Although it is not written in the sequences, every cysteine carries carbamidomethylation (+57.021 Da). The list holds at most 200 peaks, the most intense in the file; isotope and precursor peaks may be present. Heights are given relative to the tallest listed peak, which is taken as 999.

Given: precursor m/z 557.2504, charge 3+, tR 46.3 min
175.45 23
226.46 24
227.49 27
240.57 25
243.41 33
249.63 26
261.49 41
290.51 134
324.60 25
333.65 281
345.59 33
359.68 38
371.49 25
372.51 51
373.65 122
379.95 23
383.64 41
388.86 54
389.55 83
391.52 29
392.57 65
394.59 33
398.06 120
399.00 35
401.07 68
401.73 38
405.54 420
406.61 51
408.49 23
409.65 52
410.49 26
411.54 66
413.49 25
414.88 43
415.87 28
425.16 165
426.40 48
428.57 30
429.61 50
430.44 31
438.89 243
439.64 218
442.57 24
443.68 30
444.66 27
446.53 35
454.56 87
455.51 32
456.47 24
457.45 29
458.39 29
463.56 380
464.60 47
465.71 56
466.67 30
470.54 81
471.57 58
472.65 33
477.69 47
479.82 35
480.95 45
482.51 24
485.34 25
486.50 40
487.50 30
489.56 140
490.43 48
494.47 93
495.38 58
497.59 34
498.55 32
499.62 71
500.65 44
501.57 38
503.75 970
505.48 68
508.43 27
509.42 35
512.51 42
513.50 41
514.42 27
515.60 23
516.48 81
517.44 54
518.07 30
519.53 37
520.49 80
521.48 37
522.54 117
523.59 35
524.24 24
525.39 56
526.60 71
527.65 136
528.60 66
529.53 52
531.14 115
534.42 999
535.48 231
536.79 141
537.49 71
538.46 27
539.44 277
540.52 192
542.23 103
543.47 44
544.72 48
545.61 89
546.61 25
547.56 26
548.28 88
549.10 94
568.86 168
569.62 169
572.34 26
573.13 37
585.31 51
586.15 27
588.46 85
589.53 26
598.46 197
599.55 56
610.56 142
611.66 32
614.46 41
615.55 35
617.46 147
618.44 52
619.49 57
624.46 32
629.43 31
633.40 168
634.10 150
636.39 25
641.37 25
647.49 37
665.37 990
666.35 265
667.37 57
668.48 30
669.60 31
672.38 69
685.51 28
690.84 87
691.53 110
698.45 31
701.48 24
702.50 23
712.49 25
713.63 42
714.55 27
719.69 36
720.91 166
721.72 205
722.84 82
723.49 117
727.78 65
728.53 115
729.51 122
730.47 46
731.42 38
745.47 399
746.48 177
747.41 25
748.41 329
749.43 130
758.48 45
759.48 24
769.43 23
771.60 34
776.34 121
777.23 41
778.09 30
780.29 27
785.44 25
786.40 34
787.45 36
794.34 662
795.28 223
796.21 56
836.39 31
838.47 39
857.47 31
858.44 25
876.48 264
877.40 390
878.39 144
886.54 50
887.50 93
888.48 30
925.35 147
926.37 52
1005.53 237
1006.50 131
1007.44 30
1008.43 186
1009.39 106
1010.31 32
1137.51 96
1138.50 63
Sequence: KPPGFAFMEMEDDR (99%)
Mods: none; Molecular formula: C73H108N18O23S2; Bond coverage: 8 of 13; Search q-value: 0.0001; Organism: Chlamydomonas reinhardtii; Precursor neutral mass: 1668.729 Da; Order not shown by the fragments: K1-A6
Peaks accounted for: b8^2 at 438.89 | y7^2 at 463.56 | b9-H2O^2 at 494.47 | y4 at 534.42 | y4 iso1 at 535.48 | y8^2 at 536.79 | b10^2 at 568.86 | b6 at 598.46 | b6 iso1 at 599.55 | b11^2 at 633.40 | y5 at 665.37 | y5 iso1 at 666.35 | b12^2 at 690.84 | b7 at 745.47 | b7 iso1 at 746.48 | b13^2 at 748.41 | y6-H2O at 776.34 | y6-H2O iso1 at 777.23 | y6 at 794.34 | y6 iso1 at 795.28 | b8 at 876.48 | y7 at 925.35 | y7 iso1 at 926.37 | b9 at 1005.53 | b9 iso1 at 1006.50

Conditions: Taxonomy: Chlamydomonas reinhardtii. Sample details: run type: fraction series; material: whole cells; fraction: 50. Proteins were subjected to digestion with trypsin. The fragments were produced by CID. Expect fragment mass errors of up to 0.5 m/z.